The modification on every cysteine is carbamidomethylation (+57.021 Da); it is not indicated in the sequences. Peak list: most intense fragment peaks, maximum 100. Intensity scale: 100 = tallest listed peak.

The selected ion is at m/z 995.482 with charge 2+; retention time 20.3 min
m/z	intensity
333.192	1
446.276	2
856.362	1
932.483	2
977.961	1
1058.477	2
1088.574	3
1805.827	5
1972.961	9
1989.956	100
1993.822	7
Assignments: y3 +TGR (333.192) | y4 +I (446.276) | y9 (932.483) | y11 +GV (1088.574) | y18 (1805.827) | b11 (1058.477) | precursor (1989.956)
Rank 1: IADGDNSTQGVDSNGIITGR
Conf.: 90%
Molecular formula: C79H132N26O34 | Theoretical neutral mass: 1988.9399 Da | Cleavages seen: 5 of 19 | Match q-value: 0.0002 | Peptide ends: one end was not made by the enzyme | Order not fixed by the main ion series: I1-A2, D3-Q9, G10-V11, D12-I16, T18-R20

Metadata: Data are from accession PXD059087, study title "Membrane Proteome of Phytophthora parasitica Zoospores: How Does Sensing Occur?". Sample source (organism): Phytophthora nicotianae. Experimental condition: material: zoospore flagella membrane fraction; time: zoospore stage; medium: V8 liquid medium, then 2% water agar for 7 days, zoospores released in water; extract: membrane-enriched (Mem-PER), SDS-PAGE gel band in-gel tryptic digest. Digestion: trypsin. Note that the instrument was timsTOF Pro.